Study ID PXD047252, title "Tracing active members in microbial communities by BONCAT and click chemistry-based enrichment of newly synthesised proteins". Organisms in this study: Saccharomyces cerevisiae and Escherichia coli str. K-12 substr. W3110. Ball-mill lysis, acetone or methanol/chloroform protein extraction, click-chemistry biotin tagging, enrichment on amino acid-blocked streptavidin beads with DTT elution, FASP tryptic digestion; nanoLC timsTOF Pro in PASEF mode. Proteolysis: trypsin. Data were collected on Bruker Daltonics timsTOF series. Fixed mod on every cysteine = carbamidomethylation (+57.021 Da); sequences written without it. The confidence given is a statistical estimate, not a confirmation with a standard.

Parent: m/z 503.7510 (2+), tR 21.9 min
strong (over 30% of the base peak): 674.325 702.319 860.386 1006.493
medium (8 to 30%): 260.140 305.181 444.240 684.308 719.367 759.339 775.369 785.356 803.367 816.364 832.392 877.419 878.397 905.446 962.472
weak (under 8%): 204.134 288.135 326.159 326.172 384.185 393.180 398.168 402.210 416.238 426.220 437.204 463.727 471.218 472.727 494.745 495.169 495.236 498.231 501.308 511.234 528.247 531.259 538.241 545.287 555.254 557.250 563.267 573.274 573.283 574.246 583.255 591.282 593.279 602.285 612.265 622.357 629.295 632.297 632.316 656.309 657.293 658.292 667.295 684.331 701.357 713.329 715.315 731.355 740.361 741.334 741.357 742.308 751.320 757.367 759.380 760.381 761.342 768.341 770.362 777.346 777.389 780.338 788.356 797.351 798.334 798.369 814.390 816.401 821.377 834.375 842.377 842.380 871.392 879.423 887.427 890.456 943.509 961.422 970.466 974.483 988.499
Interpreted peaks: y(2) +GK = 204.134, y(3) +T = 305.181, y(5) +EE = 563.267, y(6) +R = 719.367, y(7) +W = 905.446, b(2) +TW = 288.135, b(4) +RE = 573.274, b(5) +E = 702.319, b(6) +T = 803.367, b(7) +G = 860.386, y(6)-H2O = 701.357, y(7)-H2O = 887.427, b(3)-H2O = 426.220, b(5)-H2O = 684.308, b(6)-H2O = 785.356, b(6)-H2O^2+ = 393.180, b(7)-H2O = 842.380, a(2) = 260.140, a(3) = 416.238, a(5) = 674.325, a(6) = 775.369, a(7) = 832.392, prec-H2O^2+ = 494.745, prec-NH3^2+ = 495.236, prec = 1006.493
Likeliest peptide: TWREETGK 99%
Modified residues: none | Molecular formula: C43H67N13O15 | Calculated mass: 1005.4880 Da | Precursor error: -0.5 ppm | Bonds covered: 7 of 7 | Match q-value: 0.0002 | From protein: Ketol-acid reductoisomerase (NADP(+)) (ilvC, P58256) | Taxon: Escherichia coli | Measured neutral mass: 1005.487 Da